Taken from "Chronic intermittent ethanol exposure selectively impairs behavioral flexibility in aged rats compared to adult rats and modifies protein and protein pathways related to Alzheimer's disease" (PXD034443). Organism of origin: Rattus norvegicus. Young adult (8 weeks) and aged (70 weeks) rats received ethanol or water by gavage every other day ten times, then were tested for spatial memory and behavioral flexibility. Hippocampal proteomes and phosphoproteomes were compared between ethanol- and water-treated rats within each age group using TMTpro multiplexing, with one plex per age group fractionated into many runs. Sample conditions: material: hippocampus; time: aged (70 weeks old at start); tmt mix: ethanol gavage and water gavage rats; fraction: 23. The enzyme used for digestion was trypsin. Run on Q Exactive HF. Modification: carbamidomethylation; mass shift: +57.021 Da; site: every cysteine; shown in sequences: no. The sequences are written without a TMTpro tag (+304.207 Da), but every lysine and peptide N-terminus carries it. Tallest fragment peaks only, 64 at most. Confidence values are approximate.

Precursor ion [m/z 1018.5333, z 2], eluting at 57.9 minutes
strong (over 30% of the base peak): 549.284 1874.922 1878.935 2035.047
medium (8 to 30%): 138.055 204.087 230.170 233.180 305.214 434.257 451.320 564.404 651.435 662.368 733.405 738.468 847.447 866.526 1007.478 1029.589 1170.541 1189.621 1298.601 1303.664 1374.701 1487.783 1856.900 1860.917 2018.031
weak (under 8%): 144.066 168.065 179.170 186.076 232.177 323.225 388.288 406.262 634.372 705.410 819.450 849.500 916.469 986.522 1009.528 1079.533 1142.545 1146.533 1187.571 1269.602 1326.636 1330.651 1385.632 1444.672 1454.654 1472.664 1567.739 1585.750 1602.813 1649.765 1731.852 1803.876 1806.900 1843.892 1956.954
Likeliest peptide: EDLANCYQSSLK
Certainty: confident
Elemental formula: C75[13C]14H144N18[15N]4O29S; Cleavages seen: 11 of 11; Source protein: Mono-ADP ribosylhydrolase 2 (Macrod2, A0A8I5ZYG2); Residues: 159-170; Organism: Rattus norvegicus; Neutral mass: 2035.052 Da; Order taken from the database: none
Fragment assignments:
451.32: y1
564.40: y2
651.44: y3
738.47: y4
866.53: y5
1029.59: y6
1189.62: y7
1303.66: y8
1374.70: y9
1487.78: y10
1602.81: y11
434.26: b1
549.28: b2
662.37: b3
733.41: b4
847.45: b5
1007.48: b6
1170.54: b7
1298.60: b8
1385.63: b9
1472.66: b10
1585.75: b11
849.50: y5-NH3
1454.65: b10-H2O
1567.74: b11-H2O
406.26: a1
634.37: a3
705.41: a4
819.45: a5
1142.55: a7
1444.67: a10
1009.53: precursor-H2O 2+
305.21: cleaved tag